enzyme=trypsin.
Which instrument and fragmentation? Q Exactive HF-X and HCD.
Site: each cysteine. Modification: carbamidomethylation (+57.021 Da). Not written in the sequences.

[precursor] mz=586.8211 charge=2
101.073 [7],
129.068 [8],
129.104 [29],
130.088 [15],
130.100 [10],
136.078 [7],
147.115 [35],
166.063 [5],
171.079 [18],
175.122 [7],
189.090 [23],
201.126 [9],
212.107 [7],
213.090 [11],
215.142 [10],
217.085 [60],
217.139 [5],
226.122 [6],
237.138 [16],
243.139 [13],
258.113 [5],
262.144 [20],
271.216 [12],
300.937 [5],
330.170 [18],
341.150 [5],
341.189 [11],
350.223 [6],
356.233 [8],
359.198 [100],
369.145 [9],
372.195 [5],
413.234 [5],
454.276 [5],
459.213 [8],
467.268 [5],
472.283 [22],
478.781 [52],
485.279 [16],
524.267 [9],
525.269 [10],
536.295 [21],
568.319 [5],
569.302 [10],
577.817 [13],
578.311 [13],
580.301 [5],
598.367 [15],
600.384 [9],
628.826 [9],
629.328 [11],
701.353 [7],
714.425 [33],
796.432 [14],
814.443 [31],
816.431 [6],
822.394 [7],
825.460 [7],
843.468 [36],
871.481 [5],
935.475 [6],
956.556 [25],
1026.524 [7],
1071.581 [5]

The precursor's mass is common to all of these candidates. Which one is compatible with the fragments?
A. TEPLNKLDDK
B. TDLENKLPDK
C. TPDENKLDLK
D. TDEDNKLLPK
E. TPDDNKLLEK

Answer: B (TDLENKLPDK). Series b and y, matched ions: 5 for A, 16 for B, 4 for C, 7 for D and 4 for E.

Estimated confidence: confident
Matched peaks:
- 129.104: y(1)-H2O
- 130.088: y(1)-NH3
- 147.115: y(1)
- 189.090: a(2)
- 213.090: int. PD
- 215.142: int. LE-CO
- 217.085: b(2)
- 243.139: int. LE
- 262.144: y(2)
- 330.170: b(3)
- 341.189: y(3)-H2O
- 356.233: int. NKL
- 359.198: y(3)
- 372.195: int. ENK
- 413.234: y(7)-H2O^2
- 454.276: y(4)-H2O
- 459.213: b(4)
- 472.283: y(4)
- 478.781: y(8)^2
- 485.279: int. LENK
- 536.295: y(9)^2
- 577.817: parent-H2O^2
- 578.311: parent-NH3^2
- 600.384: y(5)
- 701.353: b(6)
- 714.425: y(6)
- 796.432: b(7)-H2O
- 814.443: b(7)
- 825.460: y(7)-H2O
- 843.468: y(7)
- 956.556: y(8)
- 1026.524: b(9)
- 1071.581: y(9)